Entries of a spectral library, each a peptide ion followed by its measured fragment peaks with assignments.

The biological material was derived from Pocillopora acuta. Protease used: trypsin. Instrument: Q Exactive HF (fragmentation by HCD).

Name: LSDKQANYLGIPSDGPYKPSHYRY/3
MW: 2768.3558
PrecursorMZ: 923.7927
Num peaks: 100
195.0768 7
201.1235 12 b2
208.8714 18
213.0869 7
213.1232 7
226.1181 21
227.1026 7
231.0970 11
240.0978 9
240.1341 9
241.0815 27
244.1296 14 internal DK
251.0679 10
259.0917 26
304.1303 10
332.1477 9
352.1163 7
370.1254 9
388.1325 8
448.2169 7 internal NYLG
554.2982 9 b5-H2O
572.3046 24 b5
634.3159 49 y10²⁺
643.3394 13 b6
693.3317 8
702.3281 10
725.3422 7 y5
727.3381 7
741.3656 7
745.3503 22
757.3853 8 b7
774.8637 8 y13-H2O²⁺
783.8710 100 y13²⁺
806.8995 7
814.8713 10
815.3537 9
819.0789 7
822.3884 85 y6
840.4178 14 y14²⁺
851.3892 8
857.4199 17
860.4135 8 y15-NH3²⁺
868.9228 27 y15²⁺
880.4223 9
884.4252 12
885.4134 10
886.4161 12
891.4493 12
900.4227 7
902.4210 15 b8-H2O
905.4408 7
912.4621 8
913.4465 10
913.9592 7
914.4444 16
917.7848 9 precursor-H2O³⁺
918.1326 17 precursor-NH3³⁺
918.4554 23
918.7738 10
920.4517 15 b8
921.4666 8
925.9587 18
950.4814 13 y7
951.4700 9
962.4620 8
1007.0003 15 y17²⁺
1007.4895 12
1016.4991 7 b9-NH3
1034.5216 7
1039.4977 8
1055.5034 12 y18-NH3²⁺
1060.5076 9
1062.5125 9
1064.0162 20 y18²⁺
1065.4971 10
1069.5223 7
1072.5010 9
1073.5216 9 b10-NH3
1090.5587 24 b10
1096.5200 7 y8-NH3
1099.5266 24 y19²⁺
1121.5137 7
1132.5591 7
1133.5038 7
1155.5391 11
1156.5900 20
1163.5719 15 y20²⁺
1164.0690 24 y20²⁺ 13C
1197.5244 8
1203.6387 29 b11
1210.5857 12 y9
1217.5693 9
1234.5874 8
1267.6298 35 y10
1353.6985 8
1466.5560 10
1502.7312 9 b14
1549.7281 9 y13-NH3
1566.7357 71 y13
1736.8474 9 y15
Confidence: 99%

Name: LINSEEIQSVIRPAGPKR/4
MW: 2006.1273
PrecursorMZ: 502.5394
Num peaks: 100
147.1123 4
157.0607 7
159.0916 4
159.1133 4 internal SV-CO
171.0765 4
173.1284 13
174.0870 15 internal NS-CO
175.1189 32 y1
185.0555 5
187.1075 5 internal SV
187.1436 6
189.0869 10 internal SE-CO
197.1287 5
199.1803 83 a2
199.2013 3
201.1230 6
202.0820 19 internal NS
208.8701 9
215.1391 7 internal EI-CO
217.0816 13 internal SE
227.1751 22 b2
228.1339 5 internal IN
233.1279 4
241.0818 4 internal EE-H2O
242.1485 4 internal IQ
243.1337 4 internal EI
259.0927 5 internal EE
261.1239 3
304.1183 6
313.1133 6 internal NSE-H2O
314.0981 6
331.1250 8 internal NSE
341.2192 5 b3
346.1236 9 internal SEE
364.2208 3
391.2430 6 y7²⁺
397.5771 4
397.9049 10
442.1566 3
443.1430 6
447.7834 19 y8²⁺
448.2908 10
458.2733 9
460.1647 10 internal NSEE
489.3300 5
497.3225 14 y9²⁺
532.3230 6 y10-NH3²⁺
539.2821 4 b5-H2O
540.8350 92 y10²⁺
540.9305 4
545.8251 8
556.2284 4
567.3259 4
573.2432 5
573.3264 4
573.6485 4
582.6492 4
582.9821 5
587.3348 3
587.8429 4
588.6537 6
595.8580 11 y11-H2O²⁺
596.3539 26 y11-NH3²⁺
599.8128 4
604.8647 100 y11²⁺
625.3773 16 y6
631.8102 5
636.3441 4
643.8864 4
651.3087 3
653.8596 7
661.4070 58 y12²⁺
669.3128 4 b6-NH3
675.4072 4
686.3339 9 b6
703.3967 6
708.4105 5
716.9199 11 y13-H2O²⁺
717.4230 13 y13-H2O²⁺ 13C
725.9279 73 y13²⁺
760.9092 16
764.4117 4
771.3555 3
781.4500 11 y14-H2O²⁺
782.4362 7
790.4489 46 y14²⁺
804.4407 8 b15²⁺
824.9638 4 y15-H2O²⁺
825.4536 6 y15-NH3²⁺
829.9539 5
830.4498 6
833.9648 21 y15²⁺
838.9577 26
853.9501 5
882.4695 4 y16-NH3²⁺
891.4866 7
906.5453 4
930.5378 3
931.5255 5
950.4304 4
Confidence: 99%

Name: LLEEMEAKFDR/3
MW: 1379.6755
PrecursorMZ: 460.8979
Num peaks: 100
101.0713 10
102.0554 14 E immonium
104.0532 5 M immonium
110.0716 19
112.0873 3 R-NH3 immonium
115.0870 3
116.0709 5
119.0493 3
120.0810 46 F immonium
129.0661 11
129.1023 100
130.0503 3
130.0866 12
136.0757 57
141.0663 3
143.1181 7
147.1129 18
155.0818 3
155.1182 3
157.1335 13
159.0770 3
159.1133 3
169.1335 4
171.1130 4
173.1284 12
175.1189 24 y1
177.1023 9
181.0975 3
183.1125 5
183.1495 3
185.1285 7
185.1652 4
186.1245 3
187.1081 4
187.1448 3
197.1284 11
199.1804 13 a2
200.1391 6
201.1233 21
204.1353 3
213.0865 3
213.1597 3
215.1387 9
226.1186 3
227.1763 3 b2
228.1351 4
229.1174 6
230.1496 3
233.1658 3
240.1344 3
242.1865 7
243.1328 5
244.1663 5
249.1600 11
251.0679 9
260.1970 4
283.1765 5
298.1398 2
303.2128 2
304.1021 6
359.0285 5
410.2474 5
428.7611 3
437.2145 3 y3
437.7526 3
474.7697 4
475.2648 3
487.3073 5
513.2430 3 y8²⁺
514.2939 3
514.8120 4
540.2870 4
565.3135 4 y4
568.8019 19
569.7981 5
577.7581 4 y9²⁺
589.3376 5
611.3522 3
626.3118 9
633.8939 5
634.2983 3 y10²⁺
636.3464 6 y5
645.8113 3
646.3195 3
650.3898 5
654.8208 14
660.3878 3
674.3831 6
703.3821 4
707.4277 4
725.5071 2
765.3883 6 y6
789.4468 4
829.4911 3
856.5198 8
874.5084 5
896.4346 4 y7
900.5300 5
901.5209 3
1025.4752 2 y8
Confidence: 99%

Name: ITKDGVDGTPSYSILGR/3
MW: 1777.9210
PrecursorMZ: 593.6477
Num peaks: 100
129.1023 100
130.0865 12
136.0757 34 Y immonium
140.0705 4
143.1177 8
147.1127 19
157.0974 5
157.1332 8
159.0765 5
166.0864 5
171.1129 6
173.1287 14
175.1186 12 y1
183.1128 12
183.1499 4
185.0917 13
185.1279 7
185.1649 15
186.1241 6
187.0716 4
187.1077 4
187.1438 9 a2
195.0755 6
197.1282 7 b2-H2O
199.1074 8
199.1807 4
200.1401 4
201.0878 4
201.1234 18
213.0868 7
213.1604 6
215.1387 12 b2
216.1355 4
218.1500 8
219.1501 5
226.1196 6
227.1028 6
229.1193 5
230.1509 5
232.1406 4 y2
240.1354 5
243.1349 5
249.1604 4
251.0685 9
258.1448 4 b5²⁺
285.0106 4
294.1815 5
300.1554 7
304.1255 7
328.1144 5
345.2247 6 y3
355.0695 15
446.7474 15 y8²⁺
458.3123 5 y4
545.3432 18 y5
547.2786 4
572.2880 5
580.7917 7
584.2838 4
589.3065 6
620.3198 5
626.8237 5
637.3337 9
640.8315 5
655.3318 4
668.8503 6
670.3546 5
673.3094 7
679.3248 4
680.8542 9
682.3337 4
708.4036 19 y6
716.3767 4
716.8783 5
718.8723 5
720.3752 4
729.3776 6 b7
746.3751 4
756.3748 5
765.3820 4
768.3947 5 b8-H2O
774.3781 6
777.4166 4
781.8958 12
783.8757 6
784.3876 6
788.4246 5
795.4407 22 y7
805.4168 5
832.4510 4
866.4648 4
869.4390 5 b9-H2O
874.4796 4 y8-H2O
887.4446 7 b9
892.4890 32 y8
894.4791 4
913.4664 4
970.4941 4
990.5185 5
1031.5417 5
Confidence: 99%

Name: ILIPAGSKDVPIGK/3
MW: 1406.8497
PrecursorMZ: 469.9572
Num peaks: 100
101.0716 5
102.0553 12
110.0715 15
112.0871 3
116.0709 5
120.0809 42
129.0657 5
129.1023 74 y1-H2O
130.0865 11 y1-NH3
132.1020 4
136.0757 25
141.1021 12
143.1179 6
147.1127 15 y1
157.1332 4
159.0773 3
159.0916 7
169.0970 8
171.1125 4
173.1286 7
175.1190 15
177.1019 3
183.1127 9
183.1489 6
185.1646 7
186.1233 7 y2-H2O
187.1077 4 y2-NH3
187.1442 3
189.0869 3
197.1286 13
199.1803 60 a2
200.1393 4
201.1233 9
204.1341 24 y2
207.1128 5
211.1442 5
215.1387 9
217.0810 3
226.1194 6 internal PAG
227.1751 36 b2
228.1756 4
229.1180 5
233.1651 3
240.1340 3
243.1345 3
244.1655 3
251.0678 9
288.2019 4
304.1133 7
313.1500 3 internal PAGS
319.2103 4
338.1823 5
357.2182 3
376.6994 5
385.2200 5
394.7214 4
414.2705 18 y4
441.2483 3 internal PAGSK
450.7583 7 y9²⁺
460.2458 3
480.7670 3
486.2792 8 y10²⁺
491.2726 3
513.3417 8 y5
520.2931 6
525.7996 4 y11-H2O²⁺
534.8058 100 y11²⁺
534.9007 3
538.2664 3
539.2808 3
546.3269 3 b11²⁺
556.2727 4 internal PAGSKD
558.2841 4
560.3267 4
582.3262 4
586.7939 3
591.3497 14 y12²⁺
598.7915 3
609.3333 3
622.3091 3
628.3607 6 y6
633.3797 6
647.3212 3
655.3397 17
675.3569 9
687.4071 3
694.3851 3
695.3843 4
752.3897 3
756.4532 3
768.4119 4
788.4423 5
825.4042 4
843.4895 3 y8
865.4771 8
900.5150 12 y9
922.4940 3
954.4277 4
971.5555 11 y10
1068.6051 11 y11
Confidence: 99%